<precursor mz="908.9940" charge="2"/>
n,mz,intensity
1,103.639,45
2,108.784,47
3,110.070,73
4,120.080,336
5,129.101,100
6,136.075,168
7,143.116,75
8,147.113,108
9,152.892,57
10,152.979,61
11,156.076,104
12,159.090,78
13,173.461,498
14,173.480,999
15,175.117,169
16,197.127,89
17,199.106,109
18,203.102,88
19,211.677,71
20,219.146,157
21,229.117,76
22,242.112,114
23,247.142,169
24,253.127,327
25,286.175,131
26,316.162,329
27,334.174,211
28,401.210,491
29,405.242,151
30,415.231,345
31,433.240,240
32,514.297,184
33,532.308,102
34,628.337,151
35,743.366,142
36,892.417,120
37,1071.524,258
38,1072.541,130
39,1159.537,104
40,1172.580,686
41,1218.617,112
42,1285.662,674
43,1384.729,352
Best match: VFSVVITNTLDNLPER
Confidence: tentative
Runners-up: VFSVVITNTLDNIPER - tentative
These differ only by I and L, which have the same mass.
Observed mass: 1815.973 Da
Labelled peaks, taking the likeliest candidate: Imm-F = 120.080, y1 = 175.117, a2 = 219.146, int LD = 229.117, b2 = 247.142, int SVV = 286.175, b3-H2O = 316.162, b3 = 334.174, y3 = 401.210, a4 = 405.242, b4-H2O = 415.231, b4 = 433.240, y4 = 514.297, b5 = 532.308, y5 = 628.337, y6 = 743.366, y9 = 1071.524, y10 = 1172.580, y11 = 1285.662, y12 = 1384.729

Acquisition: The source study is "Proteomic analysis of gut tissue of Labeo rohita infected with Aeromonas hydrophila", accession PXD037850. Organism(s): Labeo rohita. Conditions of this sample: material: intestine tissue; treatment: vehicle (PBS injection); time: 48 hours post infection. Peptides were produced with trypsin as the protease. Data were collected with HCD fragmentation on Orbitrap Fusion.